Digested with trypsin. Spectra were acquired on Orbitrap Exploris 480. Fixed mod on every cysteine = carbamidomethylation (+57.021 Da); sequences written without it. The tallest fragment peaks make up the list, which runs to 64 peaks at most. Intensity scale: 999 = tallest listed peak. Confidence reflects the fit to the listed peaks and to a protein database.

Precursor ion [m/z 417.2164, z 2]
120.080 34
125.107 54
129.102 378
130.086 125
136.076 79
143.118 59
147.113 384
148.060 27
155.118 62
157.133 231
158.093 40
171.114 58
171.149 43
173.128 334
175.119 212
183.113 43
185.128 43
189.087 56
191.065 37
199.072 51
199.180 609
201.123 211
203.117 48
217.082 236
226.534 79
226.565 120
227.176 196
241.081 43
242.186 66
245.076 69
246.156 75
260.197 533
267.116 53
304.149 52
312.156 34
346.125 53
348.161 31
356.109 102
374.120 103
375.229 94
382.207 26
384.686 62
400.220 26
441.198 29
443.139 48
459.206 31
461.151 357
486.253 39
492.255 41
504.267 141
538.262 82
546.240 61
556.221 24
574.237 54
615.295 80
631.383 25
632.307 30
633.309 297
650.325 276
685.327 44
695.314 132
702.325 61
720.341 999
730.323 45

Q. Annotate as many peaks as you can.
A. y(1)-H2O at 129.102, y(1)-NH3 at 130.086, y(1) at 147.113, a(2) at 173.128, b(2)-H2O at 183.113, int. SE-CO at 189.087, int. SE-H2O at 199.072, b(2) at 201.123, int. SE at 217.082, y(2)-H2O at 242.186, int. ED at 245.076, y(2) at 260.197, b(3)-H2O at 312.156, int. SEE at 346.125, int. EED-H2O at 356.109, int. EED at 374.120, b(4)-H2O at 441.198, b(4) at 459.206, int. SEED at 461.151, y(4)-H2O at 486.253, y(4) at 504.267, a(5) at 546.240, b(5)-H2O at 556.221, b(5) at 574.237, y(5)-H2O at 615.295, y(5) at 633.309, y(6)-H2O at 702.325, y(6) at 720.341

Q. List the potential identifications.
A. LSEEDIK (99%)

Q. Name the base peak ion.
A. The peak at m/z 720.341 belongs to y(6), i.e. the last 6 residues (SEEDIK), charge 1+.

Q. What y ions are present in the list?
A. y1, y2, y4, y5 and y6.